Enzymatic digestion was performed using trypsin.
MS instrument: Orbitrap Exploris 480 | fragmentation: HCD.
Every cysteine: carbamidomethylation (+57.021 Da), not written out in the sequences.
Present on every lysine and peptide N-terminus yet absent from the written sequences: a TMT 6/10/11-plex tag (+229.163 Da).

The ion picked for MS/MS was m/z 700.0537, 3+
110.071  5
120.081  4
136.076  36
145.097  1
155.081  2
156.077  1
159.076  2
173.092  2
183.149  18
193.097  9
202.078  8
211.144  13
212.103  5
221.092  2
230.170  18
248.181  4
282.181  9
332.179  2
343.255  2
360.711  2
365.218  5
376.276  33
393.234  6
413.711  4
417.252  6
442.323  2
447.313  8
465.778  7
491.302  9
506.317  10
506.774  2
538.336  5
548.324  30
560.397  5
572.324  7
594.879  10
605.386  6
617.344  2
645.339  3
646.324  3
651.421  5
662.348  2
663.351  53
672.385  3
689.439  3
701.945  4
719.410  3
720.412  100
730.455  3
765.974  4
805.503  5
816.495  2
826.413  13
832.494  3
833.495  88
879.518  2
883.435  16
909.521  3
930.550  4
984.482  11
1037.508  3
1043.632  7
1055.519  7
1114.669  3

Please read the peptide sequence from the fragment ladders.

With m/z 700.0537 and charge 3+, the precursor has a neutral mass of 2097.139 Da.

We read the y series from the C-terminus, starting from water plus a proton (19.018):
y1 376.276: +357.258 = K(+229.16)
y2 491.302: +115.026 = D
y3 548.324: +57.022 = G
y4 663.351: +115.027 = a gap consistent with D
y5 826.413: +163.062 = Y
y6 883.435: +57.022 = G
y7 984.482: +101.047 = T
y8 1055.519: +71.037 = A
Final y -> MH+: 1042.63 = a stretch of undetermined residues

b series, read from the N-terminus, starting from a proton (1.007):
b1 393.234: +392.227 = Y with the terminal +229.16
b2 506.317: +113.083 = L/I
b3 605.386: +99.069 = V
b4 720.412: +115.026 = D
b5 833.495: +113.083 = L/I
b6 930.550: +97.055 = P
b7 1043.632: +113.082 = L/I
b8 1114.669: +71.037 = A

These singly charged ions give only part of the sequence: YLVDLPLATGY[gap 115.027]GDK. Leu and Ile weigh the same, so both are written L.

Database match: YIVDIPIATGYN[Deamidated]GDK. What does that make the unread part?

115.027 = N[Deamidated] (calculated 115.027)
Whole peptide: calculated 2097.140 Da, measured 2097.139.

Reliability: 99%
Fragment assignments: imm. Y at 136.076, int AT-CO at 145.097, int AT-H2O at 155.081, int TG at 159.076, int AT at 173.092, int IP-CO at 183.149, int GY-CO at 193.097, int IP at 211.144, int GY at 221.092, cleaved tag at 230.170, int PIA at 282.181, y4++ at 332.179, y1 at 376.276, b1 at 393.234, y5++ at 413.711, y2 at 491.302, b2 at 506.317, y3 at 548.324, b3 at 605.386, y4-H2O at 645.339, y4-NH3 at 646.324, y4 at 663.351, b4 at 720.412, a5 at 805.503, y5 at 826.413, b5 at 833.495, y6 at 883.435, b6 at 930.550, y7 at 984.482, y8-H2O at 1037.508, b7 at 1043.632, y8 at 1055.519, b8 at 1114.669